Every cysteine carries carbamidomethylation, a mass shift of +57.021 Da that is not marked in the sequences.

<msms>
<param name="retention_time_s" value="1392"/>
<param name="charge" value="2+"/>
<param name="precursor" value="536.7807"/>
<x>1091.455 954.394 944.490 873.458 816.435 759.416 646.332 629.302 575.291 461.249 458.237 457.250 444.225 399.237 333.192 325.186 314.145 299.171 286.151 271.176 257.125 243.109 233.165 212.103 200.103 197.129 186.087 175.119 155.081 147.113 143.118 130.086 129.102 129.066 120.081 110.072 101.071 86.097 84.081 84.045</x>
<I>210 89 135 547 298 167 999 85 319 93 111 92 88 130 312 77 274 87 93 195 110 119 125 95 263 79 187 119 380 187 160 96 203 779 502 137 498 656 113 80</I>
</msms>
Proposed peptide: GAAGGIANQWK - 0.99
Mods: none
Chemical formula: C47H73N15O14
Error: +0.7 ppm
Bonds covered: 9 of 10
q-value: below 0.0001
Source protein: NAD(P)-binding domain-containing protein (SMACR_06331, A0A8S9A4W0)
Organism: Sordaria macrospora
Stretches of unproven order: G1-A2
Annotation:
84.045,Q-NH3 immonium
84.081,K-NH3 immonium
86.097,L/I immonium
101.071,a2
129.066,b2
129.102,y1-H2O
130.086,y1-NH3
147.113,y1
186.087,int. AN
200.103,b3
243.109,int. NQ
257.125,b4
286.151,a5
299.171,int. IAN
314.145,b5
333.192,y2
444.225,y3-NH3
461.249,y3
575.291,y4
629.302,y5-NH3
646.332,y5
759.416,y6
816.435,y7
873.458,y8
944.490,y9

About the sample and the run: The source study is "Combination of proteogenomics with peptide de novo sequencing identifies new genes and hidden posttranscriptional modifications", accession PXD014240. The sample was taken from Sordaria macrospora. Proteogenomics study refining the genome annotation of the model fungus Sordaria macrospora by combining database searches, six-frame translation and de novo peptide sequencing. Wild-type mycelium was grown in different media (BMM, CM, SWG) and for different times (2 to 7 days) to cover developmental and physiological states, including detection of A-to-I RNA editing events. Experimental condition: strain: R19027 (wild type); genotype: wild type; genome: PRJNA391581; material: mycelium; time: 7 days; medium: BMM liquid medium; method: trypsin digestion, pH 8. Protein cleavage by trypsin.